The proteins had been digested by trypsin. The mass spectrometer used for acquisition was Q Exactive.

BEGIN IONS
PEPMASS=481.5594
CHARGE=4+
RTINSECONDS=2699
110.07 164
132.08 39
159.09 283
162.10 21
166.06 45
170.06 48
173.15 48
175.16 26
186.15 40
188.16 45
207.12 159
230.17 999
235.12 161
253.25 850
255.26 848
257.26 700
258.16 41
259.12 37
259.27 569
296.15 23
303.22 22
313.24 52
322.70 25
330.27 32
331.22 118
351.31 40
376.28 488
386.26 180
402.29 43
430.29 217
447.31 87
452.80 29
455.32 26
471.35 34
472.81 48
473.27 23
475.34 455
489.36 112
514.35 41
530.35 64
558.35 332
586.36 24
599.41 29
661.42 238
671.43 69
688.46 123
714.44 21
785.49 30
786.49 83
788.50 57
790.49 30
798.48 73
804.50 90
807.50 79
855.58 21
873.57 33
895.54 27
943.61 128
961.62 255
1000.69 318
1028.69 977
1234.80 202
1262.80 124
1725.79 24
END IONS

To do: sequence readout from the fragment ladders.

The precursor is at m/z 481.5594, its charge is 4+, and its neutral mass is 1922.208 Da.

y fragments, read from the C-terminus, starting with one water and one proton (19.018):
y1 376.28: +357.26 = K(+229.16)
y2 475.34: +99.06 = V
y3 661.42: +186.08 = W
y4 798.48: +137.06 = H
y5 895.54: +97.06 = P
The last y ion falls 1027.68 short of MH+, which corresponds to residues left unassigned

b ions in order from the N-terminus, measured from a proton (1.007):
b1 331.22: +330.21 = T with the terminal +229.16
b2 430.29: +99.07 = V
b3 558.35: +128.06 = Q
b4 671.43: +113.08 = L/I
b5 1028.69: +357.26 = K(+229.16)
b7 1262.80: +234.11 = a gap that could be A + Y, or F + S, or H + P
Subtract the last b ion from the whole peptide (MH+, less water): 642.41 = residues left unassigned

Peptide: (tmt)-TVQLK(tmt)PHWVK(tmt) | calculated mass: 1922.207 Da. Note that the steps do not separate L from I.

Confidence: confident
Peak identities: 110.07 = immonium H, 159.09 = immonium W, 230.17 = intact tag, 303.22 = a1, 322.70 = y3-NH3^2, 331.22 = b1, 376.28 = y1, 402.29 = a2, 430.29 = b2, 475.34 = y2, 530.35 = a3, 558.35 = b3, 599.41 = int QLK(tmt), 661.42 = y3, 671.43 = b4, 788.50 = y9-NH3^2, 798.48 = y4, 895.54 = y5, 1000.69 = a5, 1028.69 = b5, 1234.80 = a7, 1262.80 = b7